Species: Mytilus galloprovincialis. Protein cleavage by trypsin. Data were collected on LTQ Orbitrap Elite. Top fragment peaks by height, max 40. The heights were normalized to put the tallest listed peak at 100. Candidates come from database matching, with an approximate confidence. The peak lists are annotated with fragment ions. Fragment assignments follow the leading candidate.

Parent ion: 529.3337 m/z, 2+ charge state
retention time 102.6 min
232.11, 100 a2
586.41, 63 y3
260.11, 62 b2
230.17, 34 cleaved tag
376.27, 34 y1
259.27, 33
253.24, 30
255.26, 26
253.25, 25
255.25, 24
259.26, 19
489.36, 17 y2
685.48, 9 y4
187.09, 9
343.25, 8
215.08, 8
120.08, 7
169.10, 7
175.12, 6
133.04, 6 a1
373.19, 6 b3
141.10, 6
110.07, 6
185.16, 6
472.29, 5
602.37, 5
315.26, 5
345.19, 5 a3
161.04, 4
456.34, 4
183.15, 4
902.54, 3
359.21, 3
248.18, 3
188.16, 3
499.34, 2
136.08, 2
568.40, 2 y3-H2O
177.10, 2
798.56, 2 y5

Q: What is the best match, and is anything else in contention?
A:
- C[+57.0215]VIVPLK[+229.1629]	0.99

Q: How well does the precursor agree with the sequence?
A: m/z calculated: 529.3357. Resulting error: -3.8 ppm.

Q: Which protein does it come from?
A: Uncharacterized protein (MGAL_10B080772, A0A8B6E1M7), residues 98 to 104.

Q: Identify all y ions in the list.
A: y1, y2, y3, y4 and y5.